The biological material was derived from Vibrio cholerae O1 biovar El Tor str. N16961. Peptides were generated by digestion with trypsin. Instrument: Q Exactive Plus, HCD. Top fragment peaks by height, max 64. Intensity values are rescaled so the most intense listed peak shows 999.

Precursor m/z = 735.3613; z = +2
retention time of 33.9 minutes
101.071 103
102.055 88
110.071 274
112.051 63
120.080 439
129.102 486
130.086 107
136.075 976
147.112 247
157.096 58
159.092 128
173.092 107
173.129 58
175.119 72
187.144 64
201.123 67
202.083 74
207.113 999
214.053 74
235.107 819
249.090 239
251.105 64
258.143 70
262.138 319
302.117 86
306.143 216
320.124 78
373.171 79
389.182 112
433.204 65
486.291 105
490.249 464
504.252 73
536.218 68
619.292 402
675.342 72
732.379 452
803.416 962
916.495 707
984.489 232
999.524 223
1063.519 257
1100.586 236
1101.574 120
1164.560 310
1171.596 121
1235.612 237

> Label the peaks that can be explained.
102.055 -> imm E, 129.102 -> y1-H2O, 130.086 -> y1-NH3, 136.075 -> imm Y, 147.112 -> y1, 173.092 -> AT internal, 207.113 -> a2, 235.107 -> b2, 249.090 -> TM[+15.9949] internal, 262.138 -> y2, 302.117 -> ATM[+15.9949]-H2O internal, 306.143 -> b3, 320.124 -> ATM[+15.9949] internal, 373.171 -> y3-H2O, 389.182 -> b4-H2O, 490.249 -> y4, 536.218 -> b5-H2O, 619.292 -> y5, 732.379 -> y6, 803.416 -> y7, 916.495 -> y8, 1063.519 -> y9, 1100.586 -> y10-CH4SO, 1164.560 -> y10, 1235.612 -> y11

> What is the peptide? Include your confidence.
AYATM[+15.9949]IALEVEDK - 99%

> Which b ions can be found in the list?
b2 and b3.

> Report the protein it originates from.
Thiol:disulfide interchange protein DsbA (dsbA, P32557), residues 91 to 103.

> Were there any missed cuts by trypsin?
No.

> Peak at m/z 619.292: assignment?
The peak at m/z 619.292 is the ion y5, which here means the last 5 residues (EVEDK), charge 1+.